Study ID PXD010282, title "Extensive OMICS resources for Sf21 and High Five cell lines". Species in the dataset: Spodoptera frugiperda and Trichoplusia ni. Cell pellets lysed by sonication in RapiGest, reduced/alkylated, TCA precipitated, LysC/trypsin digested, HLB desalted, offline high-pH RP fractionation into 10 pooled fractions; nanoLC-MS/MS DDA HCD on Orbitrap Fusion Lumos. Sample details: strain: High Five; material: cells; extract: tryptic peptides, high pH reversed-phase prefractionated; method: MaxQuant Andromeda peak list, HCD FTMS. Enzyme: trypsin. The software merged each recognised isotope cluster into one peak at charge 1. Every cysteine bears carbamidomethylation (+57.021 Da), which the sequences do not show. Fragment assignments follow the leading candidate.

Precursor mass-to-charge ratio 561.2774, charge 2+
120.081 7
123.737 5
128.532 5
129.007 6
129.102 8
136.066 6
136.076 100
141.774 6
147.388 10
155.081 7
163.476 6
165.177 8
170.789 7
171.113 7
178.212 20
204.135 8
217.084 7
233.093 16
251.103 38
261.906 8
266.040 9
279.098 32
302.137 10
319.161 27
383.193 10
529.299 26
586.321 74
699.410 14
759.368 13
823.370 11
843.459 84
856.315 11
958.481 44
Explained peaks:
mz,ion
204.135,y_2 +GK
319.161,y_3 +N[Deamidated]
529.299,y_5 +PI
586.321,y_6 +G
699.410,y_7 +L
843.459,y_9 +GS
958.481,y_10 +D
279.098,b_2 +YD
129.102,y_1-18
302.137,y_3-17
251.103,a_2
155.081,internal GP
171.113,internal LG
383.193,internal GPIN[Deamidated]
136.076,immonium Y
Sequence: YDGSLGPIN[Deamidated]GK
Probability: 98%
Modified residues: deamidation on N9
Chemical formula: C49H76N12O18
Backbone bonds with an ion: 7 of 10
Measured neutral mass: 1120.540 Da